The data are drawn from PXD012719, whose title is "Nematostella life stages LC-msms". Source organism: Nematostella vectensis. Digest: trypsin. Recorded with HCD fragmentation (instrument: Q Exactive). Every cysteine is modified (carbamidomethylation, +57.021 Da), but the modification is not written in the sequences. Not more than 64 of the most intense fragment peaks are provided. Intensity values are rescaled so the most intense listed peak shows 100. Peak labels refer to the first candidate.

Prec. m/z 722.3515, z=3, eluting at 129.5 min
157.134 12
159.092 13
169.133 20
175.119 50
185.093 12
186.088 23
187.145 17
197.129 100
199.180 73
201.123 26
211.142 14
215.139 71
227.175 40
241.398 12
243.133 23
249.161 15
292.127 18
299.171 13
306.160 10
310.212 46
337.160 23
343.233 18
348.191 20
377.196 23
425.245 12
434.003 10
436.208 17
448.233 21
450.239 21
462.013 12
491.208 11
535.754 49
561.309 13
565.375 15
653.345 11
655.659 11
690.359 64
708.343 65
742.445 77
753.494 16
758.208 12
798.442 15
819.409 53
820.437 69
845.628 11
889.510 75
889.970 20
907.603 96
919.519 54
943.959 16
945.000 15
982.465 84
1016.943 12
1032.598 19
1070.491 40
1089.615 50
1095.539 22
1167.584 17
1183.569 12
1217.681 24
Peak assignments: 175.119 (y1 +R) | 306.160 (y2 +M) | 377.196 (y3 +A) | 448.233 (y4 +A) | 561.309 (y5 +I) | 690.359 (y6 +E) | 819.409 (y7 +E) | 982.465 (y8 +Y) | 1095.539 (y9 +L) | 337.160 (b3 +[Carbamyl]-GHV) | 450.239 (b4 +L) | 708.343 (b7 +SGN) | 436.208 (b8^2 +Y) | 1070.491 (b10 +QA) | 535.754 (b10^2) | 1183.569 (b11 +L) | 348.191 (internal ALY)
Suggested sequence: [Carbamyl]-GHVLSGNYQALYEEIAAMR, 85%
PTMs: carbamylation on the N-terminus
Chemical formula: C94H145N27O30S
Explained intensity: 32%
Bonds covered: 13 of 18
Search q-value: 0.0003
Organism: Nematostella vectensis
Precursor neutral mass: 2164.033 Da
Residues the ladder does not order: G1-V3, S5-N7, Q9-A10